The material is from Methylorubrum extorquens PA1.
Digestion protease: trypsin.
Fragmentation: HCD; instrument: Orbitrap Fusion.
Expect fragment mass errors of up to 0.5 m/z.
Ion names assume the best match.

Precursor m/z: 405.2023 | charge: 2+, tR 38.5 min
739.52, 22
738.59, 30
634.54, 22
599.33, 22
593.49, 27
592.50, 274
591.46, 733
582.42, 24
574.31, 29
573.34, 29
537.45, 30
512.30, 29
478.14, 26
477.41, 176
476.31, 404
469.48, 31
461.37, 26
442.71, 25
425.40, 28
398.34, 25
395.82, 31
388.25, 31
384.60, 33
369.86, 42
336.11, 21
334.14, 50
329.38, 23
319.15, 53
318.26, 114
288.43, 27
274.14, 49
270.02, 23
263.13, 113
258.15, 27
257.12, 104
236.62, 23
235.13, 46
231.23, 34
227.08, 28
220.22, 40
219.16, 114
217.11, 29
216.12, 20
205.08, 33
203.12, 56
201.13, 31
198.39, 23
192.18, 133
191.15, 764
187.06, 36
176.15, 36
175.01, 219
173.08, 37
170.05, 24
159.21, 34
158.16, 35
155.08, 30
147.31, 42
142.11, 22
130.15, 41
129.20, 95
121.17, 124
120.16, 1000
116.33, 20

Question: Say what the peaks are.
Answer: y1 = 175.01, y2 = 274.14, y4 = 476.31, y5 = 591.46, b2 = 219.16, b3 = 334.14, y1-NH3 = 158.16, y2-NH3 = 257.12, y5-H2O = 573.34, y5-NH3 = 574.31, b2-H2O = 201.13, a2 = 191.15, immonium F = 120.16, y4+i = 477.41, y5+i = 592.50

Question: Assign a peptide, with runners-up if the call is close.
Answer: AFDAMVR
Certainty: 0.98

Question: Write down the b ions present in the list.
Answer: b2 and b3.

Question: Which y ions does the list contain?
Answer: y1, y2, y4 and y5.

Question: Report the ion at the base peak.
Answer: Identity of m/z 120.16: immonium F - the immonium ion of phenylalanine.

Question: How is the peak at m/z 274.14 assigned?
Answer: The peak at m/z 274.14 comes from y2, that is, the last 2 residues (VR), charge 1+.